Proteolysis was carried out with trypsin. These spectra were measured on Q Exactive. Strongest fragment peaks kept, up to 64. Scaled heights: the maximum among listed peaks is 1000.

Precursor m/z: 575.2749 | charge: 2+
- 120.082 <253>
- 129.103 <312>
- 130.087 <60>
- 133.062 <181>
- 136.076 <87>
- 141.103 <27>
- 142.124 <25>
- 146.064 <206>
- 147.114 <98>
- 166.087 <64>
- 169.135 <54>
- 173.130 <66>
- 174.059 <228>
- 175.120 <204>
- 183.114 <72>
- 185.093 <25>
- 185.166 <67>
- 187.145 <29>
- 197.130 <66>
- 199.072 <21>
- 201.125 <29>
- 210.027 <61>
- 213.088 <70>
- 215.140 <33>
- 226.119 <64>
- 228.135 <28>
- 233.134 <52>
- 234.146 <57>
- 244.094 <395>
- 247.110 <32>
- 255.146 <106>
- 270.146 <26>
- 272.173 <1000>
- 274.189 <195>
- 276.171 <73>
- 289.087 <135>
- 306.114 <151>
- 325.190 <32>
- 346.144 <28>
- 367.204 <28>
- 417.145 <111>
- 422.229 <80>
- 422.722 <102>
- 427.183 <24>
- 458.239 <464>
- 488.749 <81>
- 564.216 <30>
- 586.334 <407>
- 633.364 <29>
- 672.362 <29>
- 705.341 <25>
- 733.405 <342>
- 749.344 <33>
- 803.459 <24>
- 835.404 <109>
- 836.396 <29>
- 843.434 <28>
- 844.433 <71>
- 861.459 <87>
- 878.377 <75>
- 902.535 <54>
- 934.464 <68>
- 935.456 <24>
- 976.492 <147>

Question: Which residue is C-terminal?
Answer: Arginine (R).

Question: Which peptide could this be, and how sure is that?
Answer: (ac)-MDQFKGEPR
Probability correct: 99%

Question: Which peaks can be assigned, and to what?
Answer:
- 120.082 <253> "imm(F)"
- 129.103 <312> "none"
- 130.087 <60> "none"
- 133.062 <181> "none"
- 136.076 <87> "none"
- 141.103 <27> "none"
- 142.124 <25> "none"
- 146.064 <206> "a1"
- 147.114 <98> "none"
- 166.087 <64> "none"
- 169.135 <54> "none"
- 173.130 <66> "none"
- 174.059 <228> "b1"
- 175.120 <204> "y1"
- 183.114 <72> "none"
- 185.093 <25> "none"
- 185.166 <67> "none"
- 187.145 <29> "none"
- 197.130 <66> "none"
- 199.072 <21> "none"
- 201.125 <29> "none"
- 210.027 <61> "none"
- 213.088 <70> "none"
- 215.140 <33> "none"
- 226.119 <64> "none"
- 228.135 <28> "none"
- 233.134 <52> "none"
- 234.146 <57> "none"
- 244.094 <395> "int. DQ"
- 247.110 <32> "none"
- 255.146 <106> "y2-NH3"
- 270.146 <26> "none"
- 272.173 <1000> "y2"
- 274.189 <195> "none"
- 276.171 <73> "int. FK"
- 289.087 <135> "b2"
- 306.114 <151> "none"
- 325.190 <32> "none"
- 346.144 <28> "none"
- 367.204 <28> "y6²⁺"
- 417.145 <111> "b3"
- 422.229 <80> "y7-H2O²⁺"
- 422.722 <102> "y7-NH3²⁺"
- 427.183 <24> "none"
- 458.239 <464> "y4"
- 488.749 <81> "y8²⁺"
- 564.216 <30> "b4"
- 586.334 <407> "y5"
- 633.364 <29> "none"
- 672.362 <29> "none"
- 705.341 <25> "none"
- 733.405 <342> "y6"
- 749.344 <33> "none"
- 803.459 <24> "none"
- 835.404 <109> "none"
- 836.396 <29> "none"
- 843.434 <28> "none"
- 844.433 <71> "y7-NH3"
- 861.459 <87> "y7"
- 878.377 <75> "b7"
- 902.535 <54> "none"
- 934.464 <68> "none"
- 935.456 <24> "none"
- 976.492 <147> "y8"

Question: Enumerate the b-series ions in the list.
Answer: b1, b2, b3, b4 and b7.

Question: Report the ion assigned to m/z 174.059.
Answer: At m/z 174.059 the ion is b1, which denotes the first residue (M), charge 1+.